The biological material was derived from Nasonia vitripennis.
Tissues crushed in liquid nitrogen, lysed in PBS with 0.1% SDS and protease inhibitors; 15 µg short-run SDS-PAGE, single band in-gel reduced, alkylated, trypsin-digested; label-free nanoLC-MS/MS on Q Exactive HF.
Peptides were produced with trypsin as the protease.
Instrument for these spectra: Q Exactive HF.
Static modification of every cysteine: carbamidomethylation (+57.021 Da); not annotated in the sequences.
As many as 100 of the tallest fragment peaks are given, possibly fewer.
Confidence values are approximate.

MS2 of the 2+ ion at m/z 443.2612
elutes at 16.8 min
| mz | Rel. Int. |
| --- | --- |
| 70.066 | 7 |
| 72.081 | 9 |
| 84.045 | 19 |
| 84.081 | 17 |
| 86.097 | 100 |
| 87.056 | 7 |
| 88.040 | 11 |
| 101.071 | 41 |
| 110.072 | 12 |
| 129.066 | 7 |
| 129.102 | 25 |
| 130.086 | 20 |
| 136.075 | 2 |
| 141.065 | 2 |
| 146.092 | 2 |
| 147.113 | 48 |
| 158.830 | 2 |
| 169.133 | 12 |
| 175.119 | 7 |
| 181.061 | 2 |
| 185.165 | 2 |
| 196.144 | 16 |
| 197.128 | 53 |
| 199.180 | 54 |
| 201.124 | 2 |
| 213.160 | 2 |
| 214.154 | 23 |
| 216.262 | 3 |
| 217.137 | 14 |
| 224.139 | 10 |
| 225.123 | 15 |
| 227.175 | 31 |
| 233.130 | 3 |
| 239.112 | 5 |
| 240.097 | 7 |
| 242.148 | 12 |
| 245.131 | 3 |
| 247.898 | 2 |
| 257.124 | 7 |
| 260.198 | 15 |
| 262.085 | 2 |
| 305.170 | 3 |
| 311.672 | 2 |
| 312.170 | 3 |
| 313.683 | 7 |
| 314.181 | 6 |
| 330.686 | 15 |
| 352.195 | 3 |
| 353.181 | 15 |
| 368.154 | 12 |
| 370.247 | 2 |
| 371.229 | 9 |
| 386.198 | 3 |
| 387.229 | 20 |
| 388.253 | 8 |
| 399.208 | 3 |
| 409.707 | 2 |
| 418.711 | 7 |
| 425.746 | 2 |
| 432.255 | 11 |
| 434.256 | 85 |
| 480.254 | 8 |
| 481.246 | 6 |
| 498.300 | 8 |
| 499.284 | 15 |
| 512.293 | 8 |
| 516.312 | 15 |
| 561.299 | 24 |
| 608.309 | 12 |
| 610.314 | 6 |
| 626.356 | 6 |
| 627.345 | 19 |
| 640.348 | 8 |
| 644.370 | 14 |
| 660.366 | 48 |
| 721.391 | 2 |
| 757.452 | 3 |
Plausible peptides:
1. QLQQQIK, 99%
Modified residues: none | Chemical formula: C38H68N12O12 | Calculated mass: 884.5080 Da | Explained intensity: 54% | Cleavages seen: 6 of 6 | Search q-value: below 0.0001 | Neutral mass: 884.508 Da | Stretches of unproven order: none
Marked peaks:
- Imm-Q-NH3, 84.05
- Imm-K-NH3, 84.08
- Imm-L/I, 86.10
- a1, 101.07
- y1-H2O, 129.10
- y1-NH3, 130.09
- y1, 147.11
- a2, 214.15
- b2-H2O, 224.14
- b2-NH3, 225.12
- b2, 242.15
- int(QQ), 257.12
- y2, 260.20
- b3-H2O, 352.20
- b3-NH3, 353.18
- y3-NH3, 371.23
- y3, 388.25
- parent-H2O^2+, 434.26
- b4-H2O, 480.25
- y4-H2O, 498.30
- y4-NH3, 499.28
- y4, 516.31
- b5-H2O, 608.31
- y5-NH3, 627.35
- y5, 644.37
- b6-H2O, 721.39
- y6, 757.45